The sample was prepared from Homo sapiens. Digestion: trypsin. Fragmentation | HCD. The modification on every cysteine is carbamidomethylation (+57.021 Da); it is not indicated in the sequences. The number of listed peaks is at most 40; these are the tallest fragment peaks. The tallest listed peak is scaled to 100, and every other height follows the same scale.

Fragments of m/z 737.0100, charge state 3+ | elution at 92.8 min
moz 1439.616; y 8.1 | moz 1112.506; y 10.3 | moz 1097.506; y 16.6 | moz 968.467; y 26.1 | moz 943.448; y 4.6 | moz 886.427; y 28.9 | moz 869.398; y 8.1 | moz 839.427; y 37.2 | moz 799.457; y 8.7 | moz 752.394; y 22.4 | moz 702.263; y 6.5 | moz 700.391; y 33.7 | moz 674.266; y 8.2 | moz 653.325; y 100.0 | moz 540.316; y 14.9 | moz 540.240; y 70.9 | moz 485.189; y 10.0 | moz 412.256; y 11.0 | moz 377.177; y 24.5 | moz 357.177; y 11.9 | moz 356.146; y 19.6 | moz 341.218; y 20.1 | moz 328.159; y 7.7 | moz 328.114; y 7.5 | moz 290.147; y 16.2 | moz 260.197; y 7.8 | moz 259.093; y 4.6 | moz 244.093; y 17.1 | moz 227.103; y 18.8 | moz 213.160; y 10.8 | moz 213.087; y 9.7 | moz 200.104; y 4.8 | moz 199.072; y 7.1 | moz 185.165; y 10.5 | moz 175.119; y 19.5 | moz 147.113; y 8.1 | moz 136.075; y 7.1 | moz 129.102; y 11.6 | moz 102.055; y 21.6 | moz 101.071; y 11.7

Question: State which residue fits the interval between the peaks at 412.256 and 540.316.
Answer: The residue matching the gap of 128.060 is glutamine (Q), residue mass 128.059.

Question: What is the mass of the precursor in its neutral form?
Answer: The neutral mass is 2208.008 Da, from (m/z − 1.00728) × 3.

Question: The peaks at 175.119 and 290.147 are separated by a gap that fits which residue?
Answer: Here the gap is 115.028, a match for asparagine (N) with deamidation with its residue mass of 115.027.

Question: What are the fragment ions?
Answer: 175.119 [y1], 290.147 [y2], 377.177 [y3], 540.240 [y4], 653.325 [y5], 752.394 [y6], 839.427 [y7], 968.467 [y8], 1097.506 [y9], 213.160 [b2], 341.218 [b3], 412.256 [b4], 540.316 [b5], 886.427 [b9], 869.398 [b9-NH3], 1439.616 [b14-H2O], 185.165 [a2], 200.104 [internal QA], 213.087 [internal DP], 227.103 [internal PE], 259.093 [internal EE], 328.159 [internal QAQ], 356.146 [internal PEE], 485.189 [internal PEEE], 101.071 [immonium Q], 102.055 [immonium E], 136.075 [immonium Y]

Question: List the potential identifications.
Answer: VLQAQGSSDPEEESVLYSN[+0.9840]R
Conf.: probable, 90%
Close rivals: none found

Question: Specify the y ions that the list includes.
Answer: y1, y2, y3, y4, y5, y6, y7, y8 and y9.

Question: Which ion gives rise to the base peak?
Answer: That peak, m/z 653.325, is y5: the last 5 residues (LYSNR), charge 1+.